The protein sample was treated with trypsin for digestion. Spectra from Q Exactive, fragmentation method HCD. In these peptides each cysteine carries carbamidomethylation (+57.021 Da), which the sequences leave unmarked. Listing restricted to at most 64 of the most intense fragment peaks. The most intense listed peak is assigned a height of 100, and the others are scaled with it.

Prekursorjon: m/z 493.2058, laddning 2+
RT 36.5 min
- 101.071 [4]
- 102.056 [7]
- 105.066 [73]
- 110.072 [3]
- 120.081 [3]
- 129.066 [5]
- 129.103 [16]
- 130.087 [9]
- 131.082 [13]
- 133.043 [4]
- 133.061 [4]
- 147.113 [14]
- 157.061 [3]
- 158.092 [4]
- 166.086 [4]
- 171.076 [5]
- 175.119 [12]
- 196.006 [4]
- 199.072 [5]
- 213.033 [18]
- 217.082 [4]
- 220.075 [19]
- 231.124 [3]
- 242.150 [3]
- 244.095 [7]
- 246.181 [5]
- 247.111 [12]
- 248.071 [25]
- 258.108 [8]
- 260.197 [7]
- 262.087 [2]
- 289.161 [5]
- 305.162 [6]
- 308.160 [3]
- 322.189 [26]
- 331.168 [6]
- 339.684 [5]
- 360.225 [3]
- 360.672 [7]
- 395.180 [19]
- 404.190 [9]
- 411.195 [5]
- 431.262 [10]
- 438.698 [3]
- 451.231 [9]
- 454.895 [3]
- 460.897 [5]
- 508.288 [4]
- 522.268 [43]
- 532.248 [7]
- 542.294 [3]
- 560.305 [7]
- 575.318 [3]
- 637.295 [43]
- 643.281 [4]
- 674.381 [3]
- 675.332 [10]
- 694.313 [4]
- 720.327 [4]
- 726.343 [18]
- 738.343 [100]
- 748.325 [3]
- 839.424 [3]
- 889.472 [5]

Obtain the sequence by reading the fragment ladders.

The neutral mass is 984.397 Da for the 2+ precursor at m/z 493.2058.

y ladder, read from the C-terminal end, beginning with water plus a proton (19.018):
y1 175.119: +156.101 = R
y2 322.189: +147.070 = F
y3 451.231: +129.042 = E
y4 522.268: +71.037 = A
y5 637.295: +115.027 = D
y6 738.343: +101.048 = T
Delta (MH+ - last y): 247.06 = possibly C(+57.02) + S

These singly charged ions give only part of the sequence: (247.06 Da)TDAEFR.

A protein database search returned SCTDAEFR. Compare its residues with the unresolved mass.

SC(cam) accounts for the 247.06 gap (calc. 247.063).
The peptide's calculated mass is 984.397 Da.

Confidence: 99%
Annotated peaks:
y1+ 175.119
y2+ 322.189
y3+ 451.231
y4+ 522.268
y5+ 637.295
y6+ 738.343
b2+ 248.071
y1-NH3+ 158.092
y2-NH3+ 305.162
y6-H2O+ 720.327
y6-H2O++ 360.672
a2+ 220.075
internal-TD-H2O 199.072
internal-TD 217.082
internal-CT 262.087
immonium E 102.056
immonium F 120.081
immonium C(cam) 133.043